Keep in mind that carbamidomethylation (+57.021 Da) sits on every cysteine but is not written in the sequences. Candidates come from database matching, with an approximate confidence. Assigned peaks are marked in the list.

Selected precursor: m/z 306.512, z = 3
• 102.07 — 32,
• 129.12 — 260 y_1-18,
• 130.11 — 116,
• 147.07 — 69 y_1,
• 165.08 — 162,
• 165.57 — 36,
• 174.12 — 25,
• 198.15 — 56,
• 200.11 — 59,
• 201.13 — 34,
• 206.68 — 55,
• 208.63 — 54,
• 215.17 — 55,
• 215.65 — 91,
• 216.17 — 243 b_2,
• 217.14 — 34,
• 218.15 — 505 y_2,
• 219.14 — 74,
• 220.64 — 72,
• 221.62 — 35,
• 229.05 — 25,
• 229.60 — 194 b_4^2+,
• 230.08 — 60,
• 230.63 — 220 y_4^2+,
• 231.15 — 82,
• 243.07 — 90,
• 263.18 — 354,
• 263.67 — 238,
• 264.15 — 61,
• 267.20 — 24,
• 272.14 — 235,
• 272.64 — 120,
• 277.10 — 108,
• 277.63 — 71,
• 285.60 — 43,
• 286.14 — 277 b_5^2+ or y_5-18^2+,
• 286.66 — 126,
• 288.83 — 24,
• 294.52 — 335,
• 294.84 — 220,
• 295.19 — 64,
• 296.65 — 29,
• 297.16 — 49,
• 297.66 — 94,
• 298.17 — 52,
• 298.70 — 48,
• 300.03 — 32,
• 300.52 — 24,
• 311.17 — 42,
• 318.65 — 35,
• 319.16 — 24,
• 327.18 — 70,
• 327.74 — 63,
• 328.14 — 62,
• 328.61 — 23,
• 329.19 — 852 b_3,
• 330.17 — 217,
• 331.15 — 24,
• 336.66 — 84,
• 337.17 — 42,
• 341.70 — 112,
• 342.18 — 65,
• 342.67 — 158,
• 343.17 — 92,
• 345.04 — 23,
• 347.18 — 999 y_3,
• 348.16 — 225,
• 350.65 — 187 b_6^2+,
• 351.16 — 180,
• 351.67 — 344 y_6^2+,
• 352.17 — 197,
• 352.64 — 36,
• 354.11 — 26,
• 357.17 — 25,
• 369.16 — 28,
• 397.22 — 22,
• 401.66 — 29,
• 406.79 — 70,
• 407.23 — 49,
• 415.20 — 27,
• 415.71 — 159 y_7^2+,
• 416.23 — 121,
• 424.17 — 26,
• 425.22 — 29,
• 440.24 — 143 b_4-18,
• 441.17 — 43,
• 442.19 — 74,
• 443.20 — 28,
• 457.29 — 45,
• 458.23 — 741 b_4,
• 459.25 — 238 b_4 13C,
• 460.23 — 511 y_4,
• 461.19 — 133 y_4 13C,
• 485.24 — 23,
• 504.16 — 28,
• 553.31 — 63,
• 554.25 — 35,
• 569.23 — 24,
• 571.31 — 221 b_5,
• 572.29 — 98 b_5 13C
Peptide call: SKIQ[+0.9840]LEAK, 0.98
Chemical formula: C40H72N10O14; Matched intensity: 51%; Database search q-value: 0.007

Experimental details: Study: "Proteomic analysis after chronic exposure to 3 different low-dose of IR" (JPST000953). Sample conditions: organism: Oryzias latipes; material: whole body. The peptides result from digestion with trypsin. Fragment masses are of low resolution, good to about 0.5 m/z.